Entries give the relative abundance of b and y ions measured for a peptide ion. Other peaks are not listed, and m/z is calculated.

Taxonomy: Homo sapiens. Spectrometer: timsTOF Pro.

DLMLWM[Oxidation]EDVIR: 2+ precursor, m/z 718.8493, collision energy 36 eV
360.159, 70 "b3" / 387.271, 98 "y3" / 473.243, 100 "b4" / 502.298, 46 "y4" / 631.341, 99 "y5" / 778.376, 52 "y6" / 935.400, 54 "b7" / 964.456, 63 "y7" / 1077.540, 46 "y8"

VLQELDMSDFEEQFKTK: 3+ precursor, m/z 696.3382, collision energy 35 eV
341.218, 32 "b3" / 376.255, 63 "y3" / 523.324, 69 "y4" / 528.772, 65 "y8 2+" / 586.285, 79 "y9 2+" / 629.801, 61 "y10 2+" / 651.382, 44 "y5" / 698.372, 44 "b6" / 752.835, 34 "y12 2+" / 780.425, 36 "y6"
809.377, 63 "y13 2+" / 909.468, 45 "y7" / 937.927, 100 "y15 2+" / 1056.536, 29 "y8" / 1171.563, 58 "y9" / 1258.595, 25 "y10" / 1436.625, 6 "b12"

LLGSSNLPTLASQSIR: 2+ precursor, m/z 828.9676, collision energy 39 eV
227.175, 67 "b2" / 572.304, 46 "b6" / 685.388, 46 "b7" / 774.447, 38 "y7" / 875.495, 35 "y8" / 972.547, 100 "y9" / 1085.631, 40 "y10"